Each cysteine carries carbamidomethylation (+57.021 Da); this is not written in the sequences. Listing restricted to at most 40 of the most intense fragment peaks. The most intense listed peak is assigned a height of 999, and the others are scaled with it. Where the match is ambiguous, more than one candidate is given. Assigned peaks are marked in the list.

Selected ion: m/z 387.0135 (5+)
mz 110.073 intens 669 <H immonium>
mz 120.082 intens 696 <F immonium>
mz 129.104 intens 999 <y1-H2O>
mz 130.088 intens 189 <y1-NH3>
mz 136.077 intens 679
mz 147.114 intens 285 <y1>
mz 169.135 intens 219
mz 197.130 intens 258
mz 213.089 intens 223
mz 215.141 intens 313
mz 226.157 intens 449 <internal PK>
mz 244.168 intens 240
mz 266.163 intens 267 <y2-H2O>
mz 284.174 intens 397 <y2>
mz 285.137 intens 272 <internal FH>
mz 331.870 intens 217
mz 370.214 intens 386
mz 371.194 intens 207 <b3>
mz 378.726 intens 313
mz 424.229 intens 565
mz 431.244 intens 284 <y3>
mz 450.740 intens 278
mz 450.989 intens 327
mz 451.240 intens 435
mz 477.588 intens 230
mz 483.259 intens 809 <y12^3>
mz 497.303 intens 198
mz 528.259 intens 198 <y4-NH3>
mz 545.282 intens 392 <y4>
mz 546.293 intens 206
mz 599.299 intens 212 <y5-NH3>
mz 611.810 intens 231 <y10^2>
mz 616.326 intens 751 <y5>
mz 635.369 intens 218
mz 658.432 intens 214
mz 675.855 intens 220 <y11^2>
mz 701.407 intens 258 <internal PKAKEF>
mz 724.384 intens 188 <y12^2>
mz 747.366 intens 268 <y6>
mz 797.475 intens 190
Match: IQEIPKAKEFMANFHK (near certain)
PTMs: none
Theoretical neutral mass: 1930.0135 Da
Mass error: +9.1 ppm
Source protein: Beta-1,4-galactosyltransferase 4 (B4GALT4, O60513)
Residues: 38-53
Species: Homo sapiens
Precursor neutral mass: 1930.031 Da

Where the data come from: Sample source (organism): Homo sapiens. Fragmentation used: HCD.